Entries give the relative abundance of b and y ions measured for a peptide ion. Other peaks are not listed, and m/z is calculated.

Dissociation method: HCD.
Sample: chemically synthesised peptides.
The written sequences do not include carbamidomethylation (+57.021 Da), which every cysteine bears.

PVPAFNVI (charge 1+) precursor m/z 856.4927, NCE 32
197.128 26 b2
231.170 6 y2
294.181 12 b3
365.218 22 b4
492.282 8 y4
626.330 21 b6
660.372 100 y6
725.398 23 b7
759.440 7 y7

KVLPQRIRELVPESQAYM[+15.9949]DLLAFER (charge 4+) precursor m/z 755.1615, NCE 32
175.119 27 y1
226.119 1 y3²⁺
304.162 13 y2
341.255 2 b3
444.954 1 b11³⁺
451.230 38 y3
477.305 2 b12³⁺
505.752 5 y8²⁺
520.319 8 b13³⁺
522.267 100 y4
549.330 19 b14³⁺
560.851 2 b9²⁺
587.284 6 y9²⁺
592.016 21 b15³⁺
615.695 22 b16³⁺
617.393 3 b10²⁺
635.351 98 y5
666.927 32 b11²⁺
670.049 5 b17³⁺
719.061 5 b18³⁺
748.435 37 y6
757.404 18 b19³⁺
779.975 38 b13²⁺
795.098 3 b20³⁺
823.491 33 b14²⁺
863.462 68 y7
887.520 71 b15²⁺
923.039 100 b16²⁺
948.509 3 b24³⁺
1004.571 28 b17²⁺
1010.498 27 y8
1078.088 3 b18²⁺
1135.602 22 b19²⁺
1173.561 11 y9
1192.144 5 b20²⁺
1244.598 5 y10

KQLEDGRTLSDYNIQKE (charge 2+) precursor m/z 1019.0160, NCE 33
257.161 22 b2
276.155 94 y2
370.245 12 b3
404.214 34 y3
499.287 10 b4
517.298 10 y4
614.314 30 b5
622.318 16 b11²⁺
703.849 19 b12²⁺
760.871 100 b13²⁺
794.404 25 y6
817.413 48 b14²⁺
827.437 9 b7
881.442 33 b15²⁺
890.939 7 y15²⁺
928.485 9 b8
945.489 19 b16²⁺
954.969 9 y16²⁺
1041.569 9 b9
1243.628 78 b11
1406.691 13 b12
1423.718 21 y12
1520.734 30 b13
1633.818 33 b14
1761.877 7 b15

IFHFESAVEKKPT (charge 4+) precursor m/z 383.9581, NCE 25
120.066 6 y1
217.118 6 y2
345.213 2 y3
351.213 4 y6²⁺
379.205 2 y10³⁺
398.219 3 b3
424.891 19 y11³⁺
430.248 6 y8²⁺
473.308 1 y4
473.914 100 y12³⁺
494.769 3 y9²⁺
545.287 1 b4
568.303 18 y10²⁺
602.351 5 y5
636.833 2 y11²⁺
701.419 1 y6

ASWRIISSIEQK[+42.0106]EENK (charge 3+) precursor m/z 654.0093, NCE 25
131.081 2 y2²⁺
147.113 16 y1
159.076 5 b2
261.156 21 y2
307.674 2 b5²⁺
345.177 7 y5²⁺
364.216 8 b6²⁺
390.198 10 y3
407.732 2 b7²⁺
409.206 20 y6²⁺
451.248 17 b8²⁺
473.727 17 y7²⁺
507.790 8 b9²⁺
519.241 42 y4
530.269 17 y8²⁺
572.311 14 b10²⁺
573.786 6 y9²⁺
614.341 17 b5
617.302 7 y10²⁺
689.346 52 y5
721.394 28 b12²⁺
727.425 46 b6
785.915 6 b13²⁺
814.457 26 b7
817.405 67 y6
850.436 7 b14²⁺
901.489 95 b8
907.458 2 b15²⁺
944.992 6 y15²⁺
946.448 100 y7
1014.573 63 b9
1059.532 7 y8
1143.616 27 b10
1146.564 3 y9
1233.596 14 y10
1271.674 10 b11

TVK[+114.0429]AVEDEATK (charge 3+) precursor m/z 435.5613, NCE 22
147.113 8 y1
201.123 31 b2
222.134 5 b3²⁺
248.160 8 y2
257.653 6 b4²⁺
282.137 3 y5²⁺
307.187 9 b5²⁺
319.198 12 y3
346.659 4 y6²⁺
371.708 6 b6²⁺
396.193 5 y7²⁺
443.261 5 b3
448.240 11 y4
514.298 14 b4
529.262 4 b9²⁺
552.780 100 y9²⁺
563.267 43 y5
602.314 11 y10²⁺
613.367 12 b5
692.310 74 y6
742.409 3 b6
791.378 15 y7
862.415 7 y8

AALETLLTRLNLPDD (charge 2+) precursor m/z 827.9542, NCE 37
134.045 2 y1
143.081 8 b2
249.072 12 y2
256.166 17 b3
346.124 100 y3
385.208 6 b4
459.209 8 y4
485.290 2 b9²⁺
486.256 5 b5
599.340 5 b6
712.424 3 b7
813.472 2 b8
842.437 8 y7
943.484 24 y8
969.573 11 b9
1056.568 31 y9
1082.657 4 b10
1169.652 17 y10
1196.700 28 b11
1270.700 21 y11
1309.784 14 b12
1399.743 10 y12
1512.827 1 y13

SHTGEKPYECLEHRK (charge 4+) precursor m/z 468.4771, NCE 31
147.113 6 y1
220.640 14 y3²⁺
225.098 81 b2
285.161 2 y4²⁺
303.214 7 y2
326.146 13 b3
341.703 2 y5²⁺
369.182 3 b7²⁺
383.167 6 b4
411.201 56 y9³⁺
421.719 11 y6²⁺
440.273 35 y3
450.714 2 b8²⁺
453.899 3 y10³⁺
486.240 14 y7²⁺
512.210 21 b5
515.235 5 b9²⁺
515.921 10 y12³⁺
549.603 55 y13³⁺
567.772 47 y8²⁺
569.315 22 y4
575.599 5 b14³⁺
595.251 9 b10²⁺
616.298 100 y9²⁺
640.305 6 b6
651.793 2 b11²⁺
680.346 7 y10²⁺
682.399 7 y5
744.867 2 y11²⁺
773.378 5 y12²⁺
842.430 9 y6
971.473 8 y7
1134.536 3 y8
1231.589 2 y9

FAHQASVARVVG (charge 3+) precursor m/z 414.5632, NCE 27
175.108 3 y2
219.113 2 b2
242.619 4 b4²⁺
278.137 3 b5²⁺
300.695 2 y6²⁺
321.653 8 b6²⁺
356.172 11 b3
430.277 10 y4
484.230 10 b4
484.757 33 b9²⁺
501.314 100 y5
512.288 7 y10²⁺
534.291 25 b10²⁺
547.807 10 y11²⁺
555.267 11 b5
583.825 2 b11²⁺
600.383 39 y6
642.299 21 b6
687.415 19 y7
758.452 5 y8
886.510 5 y9

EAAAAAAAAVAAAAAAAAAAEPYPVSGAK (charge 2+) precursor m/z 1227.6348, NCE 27
147.113 2 y1
218.150 2 y2
272.124 2 b3
275.171 9 y3
343.161 3 b4
362.203 24 y4
414.198 6 b5
485.235 16 b6
556.273 24 b7
558.325 53 y6
627.310 39 b8
698.347 55 b9
721.388 3 y7
797.415 62 b10
818.441 100 y8
868.452 57 b11
939.489 58 b12
947.483 51 y9
1010.527 60 b13
1018.520 58 y10
1081.564 53 b14
1089.557 61 y11
1152.601 42 b15
1160.595 60 y12
1223.638 35 b16
1231.632 54 y13
1294.675 26 b17
1302.669 51 y14
1365.712 14 b18
1373.706 44 y15
1436.749 9 b19
1444.743 35 y16
1507.786 2 b20
1515.780 28 y17
1586.817 26 y18
1636.829 3 b21
1657.854 26 y19
1756.923 9 y20
1827.960 7 y21
1898.997 3 y22
1970.034 2 y23